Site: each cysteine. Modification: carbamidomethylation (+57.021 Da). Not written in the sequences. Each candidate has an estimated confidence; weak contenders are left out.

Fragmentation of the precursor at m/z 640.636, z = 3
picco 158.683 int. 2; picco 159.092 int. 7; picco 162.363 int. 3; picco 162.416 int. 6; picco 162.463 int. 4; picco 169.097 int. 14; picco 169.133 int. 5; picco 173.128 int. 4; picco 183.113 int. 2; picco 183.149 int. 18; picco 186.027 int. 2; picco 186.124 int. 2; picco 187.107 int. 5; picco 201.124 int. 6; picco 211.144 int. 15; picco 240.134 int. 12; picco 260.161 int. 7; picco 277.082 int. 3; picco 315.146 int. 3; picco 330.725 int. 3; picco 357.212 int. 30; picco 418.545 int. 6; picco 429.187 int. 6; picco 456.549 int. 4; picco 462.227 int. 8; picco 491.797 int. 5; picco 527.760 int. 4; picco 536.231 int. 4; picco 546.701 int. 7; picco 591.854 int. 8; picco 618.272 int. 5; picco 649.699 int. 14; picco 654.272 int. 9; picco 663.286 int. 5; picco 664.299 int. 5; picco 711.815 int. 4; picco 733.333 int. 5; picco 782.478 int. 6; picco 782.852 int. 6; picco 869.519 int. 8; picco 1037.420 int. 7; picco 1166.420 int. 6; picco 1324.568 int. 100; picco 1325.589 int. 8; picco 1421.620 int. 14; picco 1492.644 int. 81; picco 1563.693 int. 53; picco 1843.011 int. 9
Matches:
1. WQNVHFHCSGAPAAPLQ (probable)
PTMs: only the fixed ones
Calculated monoisotopic mass: 1918.8897 Da
Matched intensity: 67%
Bond coverage: 7 of 16
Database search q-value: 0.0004
Stretches of unproven order: W1-Q2, V4-A11, L16-Q17
Annotation: 159.09 is imm W, 169.10 is int AP, 183.15 is int PL-28, 211.14 is int PL, 240.13 is int APA, 260.16 is y2, 315.15 is b2, 357.21 is y3, 429.19 is b3, 654.27 is b11-17^2, 1324.57 is b11, 1421.62 is b12, 1492.64 is b13, 1563.69 is b14

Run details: Sampled organism(s): Carassius carassius. Sample details: material: brain; extract: phosphopeptides (TiO2 enrichment). Digestion of the proteins employed trypsin. Run on Q Exactive.